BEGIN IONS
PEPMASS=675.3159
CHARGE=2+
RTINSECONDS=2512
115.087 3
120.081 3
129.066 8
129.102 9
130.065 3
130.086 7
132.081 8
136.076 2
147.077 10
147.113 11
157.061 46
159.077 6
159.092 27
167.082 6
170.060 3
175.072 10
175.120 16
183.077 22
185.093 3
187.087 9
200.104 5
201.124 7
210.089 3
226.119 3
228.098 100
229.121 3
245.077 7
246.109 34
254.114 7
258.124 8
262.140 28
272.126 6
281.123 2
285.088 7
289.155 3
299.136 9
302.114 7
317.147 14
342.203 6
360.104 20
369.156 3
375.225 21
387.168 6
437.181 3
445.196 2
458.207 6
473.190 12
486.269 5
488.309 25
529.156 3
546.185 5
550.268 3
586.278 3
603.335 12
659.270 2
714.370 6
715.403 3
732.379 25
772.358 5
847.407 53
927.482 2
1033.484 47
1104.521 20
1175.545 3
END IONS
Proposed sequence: SSAAWDEDLLDK
Assignment confidence: 0.99
Molecular formula: C58H88N14O23 | Error: +1.9 ppm | Explained intensity: 78% | Bond coverage: 10 of 11 | Source protein: Interferon alpha-1/13 (IFNA1, P01562) | Organism: Homo sapiens | Neutral mass: 1348.617 Da | Stretches of unproven order: none
Peak assignments:
- y1-H2O, 129.102
- y1-NH3, 130.086
- a2, 147.077
- y1, 147.113
- b2-H2O, 157.061
- SA internal, 159.077
- immonium W, 159.092
- b2, 175.072
- DL-CO internal, 201.124
- b3-H2O, 228.098
- DL internal, 229.121
- DE internal, 245.077
- b3, 246.109
- AW internal, 258.124
- y2, 262.140
- b4-H2O, 299.136
- WD internal, 302.114
- b4, 317.147
- DLL internal, 342.203
- DED internal, 360.104
- y3, 375.225
- DEDL internal, 473.190
- y4, 488.309
- WDED internal, 546.185
- y5, 603.335
- y6-H2O, 714.370
- y6, 732.379
- y7, 847.407
- y8, 1033.484
- y9, 1104.521

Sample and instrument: Sample: Homo sapiens. Fragmentation used: HCD.